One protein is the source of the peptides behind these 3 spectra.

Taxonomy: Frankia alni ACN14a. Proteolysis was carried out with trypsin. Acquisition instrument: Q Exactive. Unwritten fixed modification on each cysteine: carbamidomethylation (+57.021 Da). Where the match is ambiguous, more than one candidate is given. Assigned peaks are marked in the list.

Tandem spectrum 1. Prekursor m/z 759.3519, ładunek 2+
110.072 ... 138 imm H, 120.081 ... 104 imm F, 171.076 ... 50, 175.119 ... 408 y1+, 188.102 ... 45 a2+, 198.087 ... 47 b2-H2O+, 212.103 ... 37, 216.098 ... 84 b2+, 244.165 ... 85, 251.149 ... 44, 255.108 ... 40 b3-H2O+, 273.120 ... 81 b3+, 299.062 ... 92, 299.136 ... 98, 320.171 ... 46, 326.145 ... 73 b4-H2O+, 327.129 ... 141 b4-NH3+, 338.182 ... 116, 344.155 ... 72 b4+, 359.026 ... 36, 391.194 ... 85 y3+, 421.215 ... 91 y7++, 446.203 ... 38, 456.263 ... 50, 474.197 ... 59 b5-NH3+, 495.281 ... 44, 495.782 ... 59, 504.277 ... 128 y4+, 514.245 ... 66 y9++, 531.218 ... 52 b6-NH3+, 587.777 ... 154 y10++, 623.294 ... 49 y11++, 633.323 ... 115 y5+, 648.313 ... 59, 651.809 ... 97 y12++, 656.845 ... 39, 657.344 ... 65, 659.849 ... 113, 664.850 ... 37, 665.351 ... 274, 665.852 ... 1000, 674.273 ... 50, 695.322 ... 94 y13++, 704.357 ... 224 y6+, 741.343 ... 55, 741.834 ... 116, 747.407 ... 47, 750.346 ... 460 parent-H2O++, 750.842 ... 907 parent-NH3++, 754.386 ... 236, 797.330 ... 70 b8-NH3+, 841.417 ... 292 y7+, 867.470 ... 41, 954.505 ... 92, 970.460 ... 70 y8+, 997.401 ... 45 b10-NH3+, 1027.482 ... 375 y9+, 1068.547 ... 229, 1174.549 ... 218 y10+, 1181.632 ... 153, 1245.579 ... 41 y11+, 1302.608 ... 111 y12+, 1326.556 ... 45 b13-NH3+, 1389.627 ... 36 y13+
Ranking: {"QSGAFGEHAELTDR": "99%"}
Likely co-fragmented peptide: VTHLNSLPQGAPER/2 at m/z 759.91, with b3+ 338.18; y7+ 754.39; y8+ 867.47; y9+ 954.51; y10+ 1068.55; y11+ 1181.63

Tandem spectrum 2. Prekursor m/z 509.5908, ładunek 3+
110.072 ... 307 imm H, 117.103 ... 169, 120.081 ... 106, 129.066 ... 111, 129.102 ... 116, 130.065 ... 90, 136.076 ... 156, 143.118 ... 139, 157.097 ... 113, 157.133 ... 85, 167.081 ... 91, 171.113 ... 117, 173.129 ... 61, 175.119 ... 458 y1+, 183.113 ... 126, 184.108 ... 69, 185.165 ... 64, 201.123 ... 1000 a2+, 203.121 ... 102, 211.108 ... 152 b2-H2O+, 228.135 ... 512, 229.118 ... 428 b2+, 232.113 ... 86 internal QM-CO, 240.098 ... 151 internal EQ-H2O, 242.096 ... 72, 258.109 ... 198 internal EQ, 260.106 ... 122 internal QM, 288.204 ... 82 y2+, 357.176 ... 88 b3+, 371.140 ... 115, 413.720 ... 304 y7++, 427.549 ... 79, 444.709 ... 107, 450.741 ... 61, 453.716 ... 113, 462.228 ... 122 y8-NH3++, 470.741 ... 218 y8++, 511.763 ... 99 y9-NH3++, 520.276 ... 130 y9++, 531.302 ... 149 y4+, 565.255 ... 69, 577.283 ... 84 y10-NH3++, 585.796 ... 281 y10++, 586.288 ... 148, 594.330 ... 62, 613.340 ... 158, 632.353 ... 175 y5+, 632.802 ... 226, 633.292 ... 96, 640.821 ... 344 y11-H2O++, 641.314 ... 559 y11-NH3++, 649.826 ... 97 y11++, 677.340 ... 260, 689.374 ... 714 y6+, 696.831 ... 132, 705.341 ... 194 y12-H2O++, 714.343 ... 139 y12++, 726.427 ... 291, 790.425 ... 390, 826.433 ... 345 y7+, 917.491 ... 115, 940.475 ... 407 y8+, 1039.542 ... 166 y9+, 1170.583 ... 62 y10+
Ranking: {"VEQMVNHGTGWIR": "99%"}

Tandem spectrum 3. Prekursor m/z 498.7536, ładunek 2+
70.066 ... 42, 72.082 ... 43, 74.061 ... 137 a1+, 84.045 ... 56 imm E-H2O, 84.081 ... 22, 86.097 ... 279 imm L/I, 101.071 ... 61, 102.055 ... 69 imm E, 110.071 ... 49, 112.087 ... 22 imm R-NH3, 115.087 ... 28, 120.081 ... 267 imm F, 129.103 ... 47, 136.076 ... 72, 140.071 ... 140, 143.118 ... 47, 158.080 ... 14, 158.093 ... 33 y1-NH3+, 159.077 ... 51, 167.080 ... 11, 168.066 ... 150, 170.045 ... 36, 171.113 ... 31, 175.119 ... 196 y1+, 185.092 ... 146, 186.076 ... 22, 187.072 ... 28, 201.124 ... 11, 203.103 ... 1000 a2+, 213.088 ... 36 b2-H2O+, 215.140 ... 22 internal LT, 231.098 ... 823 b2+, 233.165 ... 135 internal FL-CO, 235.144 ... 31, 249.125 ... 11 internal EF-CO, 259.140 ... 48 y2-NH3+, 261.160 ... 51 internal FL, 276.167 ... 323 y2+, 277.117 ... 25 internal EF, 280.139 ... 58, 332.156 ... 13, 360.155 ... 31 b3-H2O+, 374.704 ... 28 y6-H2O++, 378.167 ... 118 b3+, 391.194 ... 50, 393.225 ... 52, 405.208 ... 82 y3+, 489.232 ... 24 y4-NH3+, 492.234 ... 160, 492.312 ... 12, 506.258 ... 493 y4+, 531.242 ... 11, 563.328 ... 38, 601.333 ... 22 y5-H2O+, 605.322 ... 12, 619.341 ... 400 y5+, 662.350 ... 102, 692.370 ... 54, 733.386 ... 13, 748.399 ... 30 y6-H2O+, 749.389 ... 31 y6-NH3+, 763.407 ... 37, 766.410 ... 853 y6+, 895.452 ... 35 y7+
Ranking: {"TEFLTETR": "99%"}
Likely co-fragmented peptide: AAHLVAEAAGITSER/3 at m/z 499.27, with b3+ 280.14; y3+ 391.19; b4+ 393.23; b6+ 563.33; y5+ 605.32; y6+ 662.35; b7+ 692.37; y7+ 733.39; b8+ 763.41

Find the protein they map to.
Large ribosomal subunit assembly factor BipA (typA, Q0RCR8).

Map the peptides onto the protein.
QSGAFGEHAELTDR (30-43), VEQMVNHGTGWIR (433-445), TEFLTETR (460-467).

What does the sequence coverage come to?
Sequence coverage is 6% (35 of 611 residues).